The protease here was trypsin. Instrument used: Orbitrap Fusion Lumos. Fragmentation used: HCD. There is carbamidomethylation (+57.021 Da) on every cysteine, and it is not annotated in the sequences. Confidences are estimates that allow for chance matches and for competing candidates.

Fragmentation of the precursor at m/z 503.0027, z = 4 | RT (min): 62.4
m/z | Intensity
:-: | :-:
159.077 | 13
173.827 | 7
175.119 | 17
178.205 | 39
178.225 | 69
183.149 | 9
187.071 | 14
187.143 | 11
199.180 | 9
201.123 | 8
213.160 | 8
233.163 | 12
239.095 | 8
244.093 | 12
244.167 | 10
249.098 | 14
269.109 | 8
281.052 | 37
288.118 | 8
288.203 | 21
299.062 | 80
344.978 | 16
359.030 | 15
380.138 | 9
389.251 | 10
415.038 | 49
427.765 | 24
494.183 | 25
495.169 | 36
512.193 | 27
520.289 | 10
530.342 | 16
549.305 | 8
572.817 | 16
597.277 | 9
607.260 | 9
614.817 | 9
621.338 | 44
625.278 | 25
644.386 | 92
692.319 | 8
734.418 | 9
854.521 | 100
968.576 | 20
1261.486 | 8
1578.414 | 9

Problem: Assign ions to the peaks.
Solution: y1 at 175.12, y2 at 288.20, y3 at 530.34, y4 at 644.39, y6 at 854.52, y6²⁺ at 427.77, y7 at 968.58, y8²⁺ at 549.31, b4 at 512.19, b5 at 625.28, b2-NH3 at 249.10, b3-NH3 at 380.14, b4-H2O at 494.18, b4-NH3 at 495.17, b5-H2O at 607.26, internal-TG at 159.08, internal-GE at 187.07, internal-EN at 244.09, internal-HM at 269.11, internal-TGE at 288.12

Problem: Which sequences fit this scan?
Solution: QHMDITGEENPLNK[GG]LR
Assignment confidence: 99%

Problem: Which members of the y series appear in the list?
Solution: y1, y2, y3, y4, y6, y7 and y8.